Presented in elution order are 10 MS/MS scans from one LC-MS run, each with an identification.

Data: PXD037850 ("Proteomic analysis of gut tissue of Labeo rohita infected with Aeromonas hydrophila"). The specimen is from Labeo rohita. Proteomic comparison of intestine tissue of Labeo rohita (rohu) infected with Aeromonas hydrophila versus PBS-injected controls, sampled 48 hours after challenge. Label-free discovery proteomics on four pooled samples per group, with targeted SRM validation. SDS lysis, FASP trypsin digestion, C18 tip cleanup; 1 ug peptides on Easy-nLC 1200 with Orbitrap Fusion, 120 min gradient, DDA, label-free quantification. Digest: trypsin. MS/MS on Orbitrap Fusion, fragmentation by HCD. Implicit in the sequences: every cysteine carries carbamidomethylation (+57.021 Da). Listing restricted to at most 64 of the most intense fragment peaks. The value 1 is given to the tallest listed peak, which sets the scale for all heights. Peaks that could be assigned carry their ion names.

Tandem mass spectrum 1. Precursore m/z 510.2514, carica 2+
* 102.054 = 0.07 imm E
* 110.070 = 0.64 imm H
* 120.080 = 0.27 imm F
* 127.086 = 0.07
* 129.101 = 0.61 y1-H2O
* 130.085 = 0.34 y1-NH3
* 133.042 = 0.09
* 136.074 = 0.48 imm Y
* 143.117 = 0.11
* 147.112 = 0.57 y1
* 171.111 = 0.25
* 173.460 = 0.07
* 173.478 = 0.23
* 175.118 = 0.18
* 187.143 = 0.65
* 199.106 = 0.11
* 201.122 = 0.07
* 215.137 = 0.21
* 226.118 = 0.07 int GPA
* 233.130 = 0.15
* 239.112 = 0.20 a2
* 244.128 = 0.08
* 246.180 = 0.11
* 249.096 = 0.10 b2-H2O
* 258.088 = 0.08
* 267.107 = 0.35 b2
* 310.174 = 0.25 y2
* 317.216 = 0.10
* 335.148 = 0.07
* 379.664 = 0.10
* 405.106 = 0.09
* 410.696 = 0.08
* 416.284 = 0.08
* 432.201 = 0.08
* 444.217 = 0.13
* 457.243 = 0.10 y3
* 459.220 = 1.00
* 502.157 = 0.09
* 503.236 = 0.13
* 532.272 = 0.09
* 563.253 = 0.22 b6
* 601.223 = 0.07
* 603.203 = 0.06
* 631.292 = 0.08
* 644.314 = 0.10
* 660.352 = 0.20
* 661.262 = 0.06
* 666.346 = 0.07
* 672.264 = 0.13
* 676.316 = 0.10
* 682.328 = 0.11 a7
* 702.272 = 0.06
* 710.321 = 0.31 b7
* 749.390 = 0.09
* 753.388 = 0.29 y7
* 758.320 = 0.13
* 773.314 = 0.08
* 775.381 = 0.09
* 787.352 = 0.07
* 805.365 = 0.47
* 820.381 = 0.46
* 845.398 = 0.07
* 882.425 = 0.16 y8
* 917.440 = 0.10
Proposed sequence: HEGPAAFYK
Assignment confidence: 0.90
Protein match: Phosphatidylinositol 4-kinase alpha (ROHU_020870, A0A498N0U4)
Probably mixed in: TPCEDVAVK (2+, m/z 509.75): b2 199.106, y2 246.180, y3 317.216, y4 416.284, b5 603.203, y6 660.352, b6 702.272, y7 820.381

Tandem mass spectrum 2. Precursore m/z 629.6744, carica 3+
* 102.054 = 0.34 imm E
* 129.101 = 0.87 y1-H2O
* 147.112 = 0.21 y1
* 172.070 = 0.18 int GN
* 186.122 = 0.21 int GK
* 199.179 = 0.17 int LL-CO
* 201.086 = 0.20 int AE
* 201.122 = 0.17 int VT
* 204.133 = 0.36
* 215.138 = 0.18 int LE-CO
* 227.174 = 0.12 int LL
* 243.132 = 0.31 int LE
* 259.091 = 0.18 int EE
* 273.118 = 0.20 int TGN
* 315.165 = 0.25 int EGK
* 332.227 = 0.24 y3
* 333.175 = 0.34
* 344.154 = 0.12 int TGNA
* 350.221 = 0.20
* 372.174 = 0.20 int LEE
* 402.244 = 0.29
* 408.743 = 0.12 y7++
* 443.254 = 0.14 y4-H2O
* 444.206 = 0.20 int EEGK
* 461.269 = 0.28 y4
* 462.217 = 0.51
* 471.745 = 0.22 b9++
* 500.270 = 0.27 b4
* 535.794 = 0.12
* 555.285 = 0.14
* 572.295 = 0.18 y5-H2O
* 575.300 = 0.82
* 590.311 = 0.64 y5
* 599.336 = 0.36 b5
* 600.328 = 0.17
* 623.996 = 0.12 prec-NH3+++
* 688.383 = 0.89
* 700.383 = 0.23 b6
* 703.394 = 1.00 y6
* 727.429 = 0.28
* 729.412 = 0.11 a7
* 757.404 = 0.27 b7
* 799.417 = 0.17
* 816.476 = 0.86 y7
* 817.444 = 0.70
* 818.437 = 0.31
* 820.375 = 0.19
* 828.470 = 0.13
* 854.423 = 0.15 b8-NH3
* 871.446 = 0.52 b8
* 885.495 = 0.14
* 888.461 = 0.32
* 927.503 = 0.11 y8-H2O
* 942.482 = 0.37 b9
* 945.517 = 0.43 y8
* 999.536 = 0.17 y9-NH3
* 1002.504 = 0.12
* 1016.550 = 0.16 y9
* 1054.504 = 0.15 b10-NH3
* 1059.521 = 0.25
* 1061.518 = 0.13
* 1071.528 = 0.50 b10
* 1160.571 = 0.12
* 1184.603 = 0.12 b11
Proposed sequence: KLEEVTGNAELLEEGKK
Assignment confidence: 0.95
Protein match: Myosin-11-like isoform X1 (ROHU_015601, A0A498NNZ3)

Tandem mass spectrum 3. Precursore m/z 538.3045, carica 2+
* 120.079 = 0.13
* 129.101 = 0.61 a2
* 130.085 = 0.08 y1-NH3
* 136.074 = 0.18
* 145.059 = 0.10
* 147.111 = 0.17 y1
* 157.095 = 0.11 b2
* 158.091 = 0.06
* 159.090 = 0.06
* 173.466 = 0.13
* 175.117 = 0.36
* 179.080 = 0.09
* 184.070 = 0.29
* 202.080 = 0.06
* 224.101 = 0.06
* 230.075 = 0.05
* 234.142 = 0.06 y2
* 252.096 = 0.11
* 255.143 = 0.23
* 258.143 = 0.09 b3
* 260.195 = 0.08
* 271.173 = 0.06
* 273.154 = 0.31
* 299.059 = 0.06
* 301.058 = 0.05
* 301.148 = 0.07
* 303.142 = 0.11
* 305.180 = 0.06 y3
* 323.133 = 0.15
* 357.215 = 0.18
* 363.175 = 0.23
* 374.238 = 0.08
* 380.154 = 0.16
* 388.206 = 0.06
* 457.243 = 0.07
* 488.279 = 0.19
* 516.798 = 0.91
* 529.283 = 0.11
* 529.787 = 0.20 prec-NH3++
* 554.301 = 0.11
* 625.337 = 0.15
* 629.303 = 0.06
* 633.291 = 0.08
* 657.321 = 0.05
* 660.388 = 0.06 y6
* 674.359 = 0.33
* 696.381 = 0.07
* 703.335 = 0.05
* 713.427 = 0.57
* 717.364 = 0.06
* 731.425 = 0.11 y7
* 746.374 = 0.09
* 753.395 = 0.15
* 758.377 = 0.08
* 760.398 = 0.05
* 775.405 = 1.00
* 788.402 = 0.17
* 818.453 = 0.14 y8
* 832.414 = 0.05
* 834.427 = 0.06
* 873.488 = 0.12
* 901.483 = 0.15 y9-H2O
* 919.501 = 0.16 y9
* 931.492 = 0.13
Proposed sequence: GVTSAELLASK
Assignment confidence: 0.99

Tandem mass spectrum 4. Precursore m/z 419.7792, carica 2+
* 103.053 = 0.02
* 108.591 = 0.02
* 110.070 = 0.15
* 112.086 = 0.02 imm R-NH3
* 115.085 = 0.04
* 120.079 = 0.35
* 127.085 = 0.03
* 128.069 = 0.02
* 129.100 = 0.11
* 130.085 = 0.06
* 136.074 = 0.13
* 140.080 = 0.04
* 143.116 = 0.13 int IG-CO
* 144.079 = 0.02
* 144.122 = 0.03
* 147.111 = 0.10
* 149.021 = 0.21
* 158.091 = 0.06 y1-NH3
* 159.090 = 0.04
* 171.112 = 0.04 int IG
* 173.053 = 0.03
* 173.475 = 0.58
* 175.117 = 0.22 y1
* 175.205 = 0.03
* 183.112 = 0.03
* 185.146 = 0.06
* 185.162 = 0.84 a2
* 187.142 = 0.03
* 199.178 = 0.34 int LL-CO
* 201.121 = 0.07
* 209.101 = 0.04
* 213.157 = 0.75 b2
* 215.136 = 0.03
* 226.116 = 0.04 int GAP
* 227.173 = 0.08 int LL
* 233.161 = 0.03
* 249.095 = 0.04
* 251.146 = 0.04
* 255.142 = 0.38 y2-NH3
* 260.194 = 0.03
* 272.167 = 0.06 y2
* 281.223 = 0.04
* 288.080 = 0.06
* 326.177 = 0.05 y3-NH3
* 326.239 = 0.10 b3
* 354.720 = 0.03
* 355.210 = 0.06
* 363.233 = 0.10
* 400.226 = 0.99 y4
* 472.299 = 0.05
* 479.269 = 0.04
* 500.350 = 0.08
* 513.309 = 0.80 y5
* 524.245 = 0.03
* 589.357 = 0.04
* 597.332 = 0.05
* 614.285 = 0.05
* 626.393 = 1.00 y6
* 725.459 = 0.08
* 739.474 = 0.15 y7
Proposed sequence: VLLIGAPR
Assignment confidence: 0.99
Protein match: Integrin alpha-6 (H4Q32_020983, A0ABQ8M228)

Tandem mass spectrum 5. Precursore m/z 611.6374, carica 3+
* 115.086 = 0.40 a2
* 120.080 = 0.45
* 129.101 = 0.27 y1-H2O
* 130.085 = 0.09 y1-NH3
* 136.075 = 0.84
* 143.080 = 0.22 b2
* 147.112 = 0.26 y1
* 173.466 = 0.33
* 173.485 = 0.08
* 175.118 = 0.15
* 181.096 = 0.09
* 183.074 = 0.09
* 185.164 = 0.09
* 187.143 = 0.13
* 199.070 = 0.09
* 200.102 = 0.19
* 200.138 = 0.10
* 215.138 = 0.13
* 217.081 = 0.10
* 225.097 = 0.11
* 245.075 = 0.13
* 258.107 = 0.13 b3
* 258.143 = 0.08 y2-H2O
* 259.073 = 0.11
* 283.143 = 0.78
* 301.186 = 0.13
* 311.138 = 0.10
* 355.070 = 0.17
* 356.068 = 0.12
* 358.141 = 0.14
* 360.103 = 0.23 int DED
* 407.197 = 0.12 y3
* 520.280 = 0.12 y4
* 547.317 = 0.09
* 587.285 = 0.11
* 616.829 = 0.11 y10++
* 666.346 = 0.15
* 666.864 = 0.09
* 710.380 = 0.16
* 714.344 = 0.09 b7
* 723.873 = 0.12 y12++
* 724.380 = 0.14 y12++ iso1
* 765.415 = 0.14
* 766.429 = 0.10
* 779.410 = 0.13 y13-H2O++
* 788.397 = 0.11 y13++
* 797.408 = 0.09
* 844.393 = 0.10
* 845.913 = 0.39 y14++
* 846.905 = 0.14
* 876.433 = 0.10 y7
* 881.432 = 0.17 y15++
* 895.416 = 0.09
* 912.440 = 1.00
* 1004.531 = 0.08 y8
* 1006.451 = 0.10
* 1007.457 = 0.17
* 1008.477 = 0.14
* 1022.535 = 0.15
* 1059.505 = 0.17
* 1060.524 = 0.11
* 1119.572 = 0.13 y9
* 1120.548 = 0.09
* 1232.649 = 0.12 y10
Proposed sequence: AADEDVLDKDQILMEK
Assignment confidence: 0.99

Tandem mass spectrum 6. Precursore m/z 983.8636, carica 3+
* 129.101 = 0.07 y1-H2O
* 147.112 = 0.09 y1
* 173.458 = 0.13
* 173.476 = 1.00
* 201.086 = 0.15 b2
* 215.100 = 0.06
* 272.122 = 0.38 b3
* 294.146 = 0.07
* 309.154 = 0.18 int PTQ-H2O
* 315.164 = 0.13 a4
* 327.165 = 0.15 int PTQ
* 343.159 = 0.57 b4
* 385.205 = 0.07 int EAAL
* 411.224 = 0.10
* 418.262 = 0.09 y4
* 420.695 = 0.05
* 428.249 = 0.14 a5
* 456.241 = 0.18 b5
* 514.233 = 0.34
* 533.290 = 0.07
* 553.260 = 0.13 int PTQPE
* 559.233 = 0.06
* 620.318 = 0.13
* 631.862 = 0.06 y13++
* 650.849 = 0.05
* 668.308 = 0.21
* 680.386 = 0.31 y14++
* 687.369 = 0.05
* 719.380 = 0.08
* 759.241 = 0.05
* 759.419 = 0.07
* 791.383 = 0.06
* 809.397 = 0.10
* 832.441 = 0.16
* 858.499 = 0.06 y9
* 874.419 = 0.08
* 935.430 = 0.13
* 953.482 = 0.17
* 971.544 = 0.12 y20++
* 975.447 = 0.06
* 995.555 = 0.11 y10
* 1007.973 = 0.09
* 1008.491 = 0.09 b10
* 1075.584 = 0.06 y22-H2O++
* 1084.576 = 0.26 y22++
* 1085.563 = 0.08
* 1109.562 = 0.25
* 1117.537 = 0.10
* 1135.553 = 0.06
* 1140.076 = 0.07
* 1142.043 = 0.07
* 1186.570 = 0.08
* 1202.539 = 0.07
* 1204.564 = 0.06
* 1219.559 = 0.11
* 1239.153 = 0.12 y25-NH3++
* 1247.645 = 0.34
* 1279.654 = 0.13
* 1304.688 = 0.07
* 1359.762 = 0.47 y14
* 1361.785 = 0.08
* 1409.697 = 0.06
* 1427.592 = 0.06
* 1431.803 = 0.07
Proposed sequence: AEAALPTQPEPLAETAPPAVHVNVGALSAK
Assignment confidence: 0.90

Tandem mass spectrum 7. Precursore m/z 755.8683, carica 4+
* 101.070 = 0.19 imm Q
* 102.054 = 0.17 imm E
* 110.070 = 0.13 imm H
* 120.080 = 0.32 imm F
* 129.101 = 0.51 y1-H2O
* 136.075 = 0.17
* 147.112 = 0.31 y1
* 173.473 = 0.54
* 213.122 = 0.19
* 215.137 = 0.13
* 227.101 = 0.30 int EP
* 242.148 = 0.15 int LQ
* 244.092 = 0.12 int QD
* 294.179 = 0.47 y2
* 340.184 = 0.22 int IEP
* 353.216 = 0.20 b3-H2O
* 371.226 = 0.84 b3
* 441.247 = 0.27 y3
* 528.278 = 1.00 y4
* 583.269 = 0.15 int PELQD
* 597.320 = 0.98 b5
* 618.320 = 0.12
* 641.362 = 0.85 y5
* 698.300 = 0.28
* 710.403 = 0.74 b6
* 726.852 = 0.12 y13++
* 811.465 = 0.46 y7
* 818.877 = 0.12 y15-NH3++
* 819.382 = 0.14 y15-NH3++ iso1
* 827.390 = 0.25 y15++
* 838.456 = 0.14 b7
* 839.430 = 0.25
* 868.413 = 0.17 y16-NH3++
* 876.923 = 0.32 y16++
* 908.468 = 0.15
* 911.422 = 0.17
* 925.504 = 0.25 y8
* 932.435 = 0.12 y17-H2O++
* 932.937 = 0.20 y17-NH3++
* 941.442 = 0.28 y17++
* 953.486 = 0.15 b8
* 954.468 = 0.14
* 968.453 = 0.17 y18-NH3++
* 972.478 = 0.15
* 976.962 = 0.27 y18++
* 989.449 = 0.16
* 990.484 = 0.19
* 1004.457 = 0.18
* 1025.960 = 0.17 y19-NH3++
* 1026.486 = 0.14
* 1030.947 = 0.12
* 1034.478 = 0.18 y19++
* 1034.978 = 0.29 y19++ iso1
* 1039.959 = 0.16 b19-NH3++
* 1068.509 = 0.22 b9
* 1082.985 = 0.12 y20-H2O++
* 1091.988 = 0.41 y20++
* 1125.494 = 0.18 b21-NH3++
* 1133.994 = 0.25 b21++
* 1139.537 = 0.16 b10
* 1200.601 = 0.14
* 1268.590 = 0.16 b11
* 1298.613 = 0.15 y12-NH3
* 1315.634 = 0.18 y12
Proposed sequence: KIEPELQDDAEVNSHDSSTNGLISFFK
Assignment confidence: 0.99

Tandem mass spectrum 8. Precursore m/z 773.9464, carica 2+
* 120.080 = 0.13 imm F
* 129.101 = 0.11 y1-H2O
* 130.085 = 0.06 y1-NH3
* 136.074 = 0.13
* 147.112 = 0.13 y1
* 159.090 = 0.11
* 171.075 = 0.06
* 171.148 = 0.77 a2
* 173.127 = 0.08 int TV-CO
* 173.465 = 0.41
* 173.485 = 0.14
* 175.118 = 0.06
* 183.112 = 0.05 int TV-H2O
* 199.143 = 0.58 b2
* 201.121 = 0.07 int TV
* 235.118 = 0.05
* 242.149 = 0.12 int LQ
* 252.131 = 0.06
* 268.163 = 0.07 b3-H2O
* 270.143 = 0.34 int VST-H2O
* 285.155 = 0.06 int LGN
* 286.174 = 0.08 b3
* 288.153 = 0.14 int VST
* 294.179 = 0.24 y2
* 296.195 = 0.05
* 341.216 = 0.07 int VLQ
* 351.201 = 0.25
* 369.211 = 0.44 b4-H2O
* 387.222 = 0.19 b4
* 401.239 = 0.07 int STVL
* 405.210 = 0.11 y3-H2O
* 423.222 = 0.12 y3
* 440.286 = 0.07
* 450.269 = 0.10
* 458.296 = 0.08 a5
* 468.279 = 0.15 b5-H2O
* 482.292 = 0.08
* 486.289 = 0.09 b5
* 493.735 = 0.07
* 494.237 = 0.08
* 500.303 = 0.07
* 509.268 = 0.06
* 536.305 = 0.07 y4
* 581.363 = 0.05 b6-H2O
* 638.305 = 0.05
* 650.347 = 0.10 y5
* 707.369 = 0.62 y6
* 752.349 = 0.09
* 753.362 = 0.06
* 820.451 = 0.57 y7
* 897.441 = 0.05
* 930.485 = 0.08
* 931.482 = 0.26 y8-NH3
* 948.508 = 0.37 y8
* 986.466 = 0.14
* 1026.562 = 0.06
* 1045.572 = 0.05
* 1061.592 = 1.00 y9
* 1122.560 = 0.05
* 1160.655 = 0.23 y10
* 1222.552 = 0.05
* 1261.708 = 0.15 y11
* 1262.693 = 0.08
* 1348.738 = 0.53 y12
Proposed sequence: VVSTVLQLGNIEFK
Assignment confidence: 0.99
Protein match: Myosin-11-like isoform X1 (ROHU_015601, A0A498NNZ3)

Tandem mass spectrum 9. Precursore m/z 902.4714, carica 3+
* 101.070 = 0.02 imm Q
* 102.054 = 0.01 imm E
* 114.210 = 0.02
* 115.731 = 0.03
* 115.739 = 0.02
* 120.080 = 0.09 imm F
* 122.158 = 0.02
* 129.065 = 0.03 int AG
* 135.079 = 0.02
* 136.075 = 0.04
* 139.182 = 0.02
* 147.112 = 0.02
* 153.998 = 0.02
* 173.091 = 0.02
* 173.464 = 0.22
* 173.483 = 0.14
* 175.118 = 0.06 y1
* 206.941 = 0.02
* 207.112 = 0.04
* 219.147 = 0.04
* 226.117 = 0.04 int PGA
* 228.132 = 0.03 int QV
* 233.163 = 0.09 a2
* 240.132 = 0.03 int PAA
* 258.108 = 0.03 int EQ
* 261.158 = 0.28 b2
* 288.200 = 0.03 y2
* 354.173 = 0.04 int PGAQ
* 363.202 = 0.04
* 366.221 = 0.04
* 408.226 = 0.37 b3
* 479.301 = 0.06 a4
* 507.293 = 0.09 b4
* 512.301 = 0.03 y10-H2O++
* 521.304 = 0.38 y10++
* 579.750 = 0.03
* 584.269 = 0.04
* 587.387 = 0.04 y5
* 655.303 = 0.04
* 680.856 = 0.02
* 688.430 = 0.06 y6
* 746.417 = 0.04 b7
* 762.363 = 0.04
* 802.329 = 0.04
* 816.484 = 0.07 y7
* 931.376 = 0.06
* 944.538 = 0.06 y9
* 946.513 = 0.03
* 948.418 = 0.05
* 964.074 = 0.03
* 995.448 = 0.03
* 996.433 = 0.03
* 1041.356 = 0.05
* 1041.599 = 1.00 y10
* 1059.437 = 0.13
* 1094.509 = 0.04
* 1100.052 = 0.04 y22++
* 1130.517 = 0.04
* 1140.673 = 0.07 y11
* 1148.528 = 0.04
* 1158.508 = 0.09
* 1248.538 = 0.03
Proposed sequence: IFFVPAAGGTEAM(+15.99)EQVPGAQTSIVLR
Assignment confidence: 0.90

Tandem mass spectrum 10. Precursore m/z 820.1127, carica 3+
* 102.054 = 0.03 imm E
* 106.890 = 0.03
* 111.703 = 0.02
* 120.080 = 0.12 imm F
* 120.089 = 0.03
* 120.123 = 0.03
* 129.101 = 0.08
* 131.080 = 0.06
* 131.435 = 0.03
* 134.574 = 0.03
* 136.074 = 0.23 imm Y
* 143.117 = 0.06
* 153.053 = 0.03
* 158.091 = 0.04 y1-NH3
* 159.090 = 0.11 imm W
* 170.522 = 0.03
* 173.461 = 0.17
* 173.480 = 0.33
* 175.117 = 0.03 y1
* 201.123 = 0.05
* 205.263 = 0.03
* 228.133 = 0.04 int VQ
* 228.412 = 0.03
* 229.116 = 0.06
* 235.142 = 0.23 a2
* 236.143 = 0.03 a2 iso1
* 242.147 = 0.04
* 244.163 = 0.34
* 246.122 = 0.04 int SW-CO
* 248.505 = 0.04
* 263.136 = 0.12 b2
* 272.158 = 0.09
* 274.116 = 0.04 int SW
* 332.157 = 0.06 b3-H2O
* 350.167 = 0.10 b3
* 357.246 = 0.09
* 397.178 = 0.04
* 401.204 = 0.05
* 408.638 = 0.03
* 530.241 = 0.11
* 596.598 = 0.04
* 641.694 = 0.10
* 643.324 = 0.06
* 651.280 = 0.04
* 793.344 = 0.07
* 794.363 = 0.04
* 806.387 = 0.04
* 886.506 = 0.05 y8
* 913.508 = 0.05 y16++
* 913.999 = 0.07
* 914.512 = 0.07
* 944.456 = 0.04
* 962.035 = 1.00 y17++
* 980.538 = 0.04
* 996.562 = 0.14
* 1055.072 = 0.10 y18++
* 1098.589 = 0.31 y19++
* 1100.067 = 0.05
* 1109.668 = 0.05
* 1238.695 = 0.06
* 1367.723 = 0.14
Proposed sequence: YVSWPSNVQELLRPTFPGVIR
Assignment confidence: 0.90
Protein match: UDP-glucose ceramide glucosyltransferase-like 1 (ROHU_017340, A0A498NGH7)